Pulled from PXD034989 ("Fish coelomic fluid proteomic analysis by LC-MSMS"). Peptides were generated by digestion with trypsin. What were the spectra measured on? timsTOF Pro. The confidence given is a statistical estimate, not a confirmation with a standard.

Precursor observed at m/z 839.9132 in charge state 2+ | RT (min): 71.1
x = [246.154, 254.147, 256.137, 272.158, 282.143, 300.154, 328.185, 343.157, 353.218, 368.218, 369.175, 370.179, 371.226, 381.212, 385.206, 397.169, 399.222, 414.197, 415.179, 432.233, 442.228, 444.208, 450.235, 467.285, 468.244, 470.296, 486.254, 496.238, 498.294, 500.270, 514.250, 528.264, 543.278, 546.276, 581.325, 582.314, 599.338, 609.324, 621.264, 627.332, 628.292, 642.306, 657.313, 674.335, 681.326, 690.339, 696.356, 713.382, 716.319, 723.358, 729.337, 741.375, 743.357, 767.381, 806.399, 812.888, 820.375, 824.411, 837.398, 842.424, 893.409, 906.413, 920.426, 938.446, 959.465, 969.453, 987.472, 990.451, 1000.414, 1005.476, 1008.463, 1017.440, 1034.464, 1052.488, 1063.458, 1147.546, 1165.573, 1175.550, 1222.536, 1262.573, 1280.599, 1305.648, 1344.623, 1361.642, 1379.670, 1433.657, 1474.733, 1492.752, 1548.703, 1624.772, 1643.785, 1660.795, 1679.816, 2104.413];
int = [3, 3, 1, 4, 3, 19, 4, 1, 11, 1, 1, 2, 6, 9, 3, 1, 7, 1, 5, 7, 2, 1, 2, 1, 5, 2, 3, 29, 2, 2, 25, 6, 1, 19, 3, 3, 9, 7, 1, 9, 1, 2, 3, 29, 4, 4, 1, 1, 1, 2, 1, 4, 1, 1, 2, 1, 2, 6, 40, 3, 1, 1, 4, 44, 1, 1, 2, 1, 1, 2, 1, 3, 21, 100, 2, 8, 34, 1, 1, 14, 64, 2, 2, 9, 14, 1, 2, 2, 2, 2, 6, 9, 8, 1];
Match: EGLVDINTYQNWAR
Probability: 99%
Other possibilities: none found
Elemental formula: C74H111N21O24; Calculated monoisotopic mass: 1677.8111 Da; Share of listed intensity explained: 77%; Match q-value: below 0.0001; Residues the ladder does not order: E1-G2, A13-R14
Marked peaks: 246.154 [y2]; 272.158 [a3]; 282.143 [b3-H2O]; 300.154 [b3]; 328.185 [int LVD]; 343.157 [int DIN]; 371.226 [a4]; 381.212 [b4-H2O]; 385.206 [int GLVD]; 399.222 [b4]; 432.233 [y3]; 442.228 [int VDIN]; 444.208 [int DINT]; 486.254 [a5]; 496.238 [b5-H2O]; 514.250 [b5]; 528.264 [y4-H2O]; 546.276 [y4]; 599.338 [a6]; 609.324 [b6-H2O]; 627.332 [b6]; 657.313 [y5-NH3]; 674.335 [y5]; 681.326 [y11-H2O 2+]; 690.339 [y11 2+]; 713.382 [a7]; 723.358 [b7-H2O]; 741.375 [b7]; 820.375 [y6-NH3]; 824.411 [b8-H2O]; 837.398 [y6]; 842.424 [b8]; 920.426 [y7-H2O]; 938.446 [y7]; 987.472 [b9-H2O]; 1005.476 [b9]; 1052.488 [y8]; 1165.573 [y9]; 1280.599 [y10]; 1379.670 [y11]; 1433.657 [b12]; 1474.733 [y12-H2O]; 1492.752 [y12]